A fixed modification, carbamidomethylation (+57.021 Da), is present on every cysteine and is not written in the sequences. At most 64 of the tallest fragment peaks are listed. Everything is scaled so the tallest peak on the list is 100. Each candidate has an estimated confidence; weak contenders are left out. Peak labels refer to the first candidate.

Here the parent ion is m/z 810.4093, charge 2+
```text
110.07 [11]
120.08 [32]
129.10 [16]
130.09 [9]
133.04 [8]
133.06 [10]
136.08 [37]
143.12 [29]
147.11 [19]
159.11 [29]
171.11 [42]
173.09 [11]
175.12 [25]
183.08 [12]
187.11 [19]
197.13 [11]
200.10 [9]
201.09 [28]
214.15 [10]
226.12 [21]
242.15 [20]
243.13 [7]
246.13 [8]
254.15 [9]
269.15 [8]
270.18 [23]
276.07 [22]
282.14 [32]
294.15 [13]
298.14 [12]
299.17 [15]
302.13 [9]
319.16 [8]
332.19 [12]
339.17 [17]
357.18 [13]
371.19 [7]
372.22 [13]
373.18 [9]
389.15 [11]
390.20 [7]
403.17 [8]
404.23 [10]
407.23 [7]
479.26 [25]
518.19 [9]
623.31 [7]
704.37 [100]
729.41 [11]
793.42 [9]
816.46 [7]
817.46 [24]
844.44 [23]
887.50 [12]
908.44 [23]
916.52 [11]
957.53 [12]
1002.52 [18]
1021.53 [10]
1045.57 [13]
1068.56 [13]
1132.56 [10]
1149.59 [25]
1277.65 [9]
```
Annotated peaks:
y1 147.11
y3 332.19
y4 479.26
y6 704.37
y7 817.46
y8 916.52
y9 1045.57
b2 187.11
b3 302.13
y1-H2O 129.10
y1-NH3 130.09
a2 159.11
int(PQF) 373.18
int(DCL) 389.15
int(CLE) 403.17
int(DCLE) 518.19
F immonium 120.08
C(cam) immonium 133.04
Suggested sequence: SVDCLEVIPQFGQK
Conf.: confident, 99%
Modified residues: only the fixed ones | Molecular formula: C71H114N18O23S | Theoretical neutral mass: 1618.8025 Da | Matched intensity: 34% | Cleavages seen: 9 of 13 | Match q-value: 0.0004 | Measured neutral mass: 1618.804 Da

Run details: The study's record names Spodoptera frugiperda and Trichoplusia ni. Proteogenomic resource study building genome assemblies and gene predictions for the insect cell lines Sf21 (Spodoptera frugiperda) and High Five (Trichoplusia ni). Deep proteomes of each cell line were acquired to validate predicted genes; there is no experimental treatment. Sample conditions: strain: Sf21; material: cells; extract: tryptic peptides, high pH reversed-phase prefractionated; method: MaxQuant Andromeda peak list, HCD FTMS. The digesting enzyme was trypsin. The software merged each recognised isotope cluster into one peak at charge 1.